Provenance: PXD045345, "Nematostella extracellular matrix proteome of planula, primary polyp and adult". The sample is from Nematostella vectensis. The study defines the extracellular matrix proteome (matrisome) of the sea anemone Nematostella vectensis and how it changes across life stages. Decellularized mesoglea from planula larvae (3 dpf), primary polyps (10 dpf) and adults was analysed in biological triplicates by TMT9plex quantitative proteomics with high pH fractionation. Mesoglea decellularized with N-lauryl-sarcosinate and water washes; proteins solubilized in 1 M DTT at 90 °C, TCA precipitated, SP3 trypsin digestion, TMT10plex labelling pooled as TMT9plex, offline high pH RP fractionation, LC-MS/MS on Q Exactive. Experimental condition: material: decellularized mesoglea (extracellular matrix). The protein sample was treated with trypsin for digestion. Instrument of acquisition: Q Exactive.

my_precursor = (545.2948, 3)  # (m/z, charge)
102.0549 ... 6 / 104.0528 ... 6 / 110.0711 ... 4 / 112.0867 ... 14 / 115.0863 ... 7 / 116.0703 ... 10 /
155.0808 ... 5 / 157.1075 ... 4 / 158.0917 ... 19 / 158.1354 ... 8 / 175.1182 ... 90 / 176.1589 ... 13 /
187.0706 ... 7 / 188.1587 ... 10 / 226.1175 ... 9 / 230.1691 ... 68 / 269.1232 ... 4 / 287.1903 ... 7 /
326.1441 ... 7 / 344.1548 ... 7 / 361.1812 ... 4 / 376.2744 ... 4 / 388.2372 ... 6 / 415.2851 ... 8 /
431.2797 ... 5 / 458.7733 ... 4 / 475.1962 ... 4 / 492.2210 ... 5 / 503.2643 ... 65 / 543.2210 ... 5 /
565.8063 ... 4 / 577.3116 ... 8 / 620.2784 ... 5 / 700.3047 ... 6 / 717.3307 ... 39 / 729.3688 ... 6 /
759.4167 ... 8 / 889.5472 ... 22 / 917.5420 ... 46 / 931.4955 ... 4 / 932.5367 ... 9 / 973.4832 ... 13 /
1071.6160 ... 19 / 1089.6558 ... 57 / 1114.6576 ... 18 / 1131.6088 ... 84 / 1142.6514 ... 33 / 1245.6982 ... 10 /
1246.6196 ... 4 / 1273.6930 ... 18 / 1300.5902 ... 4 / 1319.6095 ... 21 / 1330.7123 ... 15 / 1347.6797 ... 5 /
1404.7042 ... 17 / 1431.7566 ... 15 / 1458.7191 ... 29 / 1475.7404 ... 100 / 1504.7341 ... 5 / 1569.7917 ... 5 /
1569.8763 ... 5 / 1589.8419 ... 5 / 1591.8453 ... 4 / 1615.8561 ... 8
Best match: [TMT6plex]-GTDGK[TMT6plex]PGAMGER (almost certain, 99%)
PTMs: a TMT 6/10/11-plex tag on the N-terminus and a TMT 6/10/11-plex tag on K5; Elemental formula: C62[13C]8H118N18[15N]2O22S; Bond coverage: 10 of 11; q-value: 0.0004; From protein: Uncharacterized protein (NEMVEDRAFT_v1g204742, A7S046); Protein positions: 630-641; Organism: Nematostella vectensis; Precursor neutral mass: 1632.863 Da
Marked peaks: 102.0549 = E immonium; 104.0528 = M immonium; 112.0867 = R-17 immonium; 155.0808 = int(PG); 157.1075 = y1-18; 158.0917 = y1-17; 175.1182 = y1; 187.0706 = int(GE); 226.1175 = int(PGA); 230.1691 = tag ion; 287.1903 = b1; 344.1548 = y3-17; 361.1812 = y3; 388.2372 = b2; 415.2851 = int(GK[TMT6plex]); 475.1962 = y4-17; 492.2210 = y4; 503.2643 = b3; 543.2210 = int(PGAMGE); 620.2784 = y6; 700.3047 = y7-17; 717.3307 = y7; 889.5472 = a5; 917.5420 = b5; 1071.6160 = b7; 1114.6576 = a8; 1131.6088 = y9; 1142.6514 = b8; 1245.6982 = a9; 1273.6930 = b9; 1330.7123 = b10; 1347.6797 = y11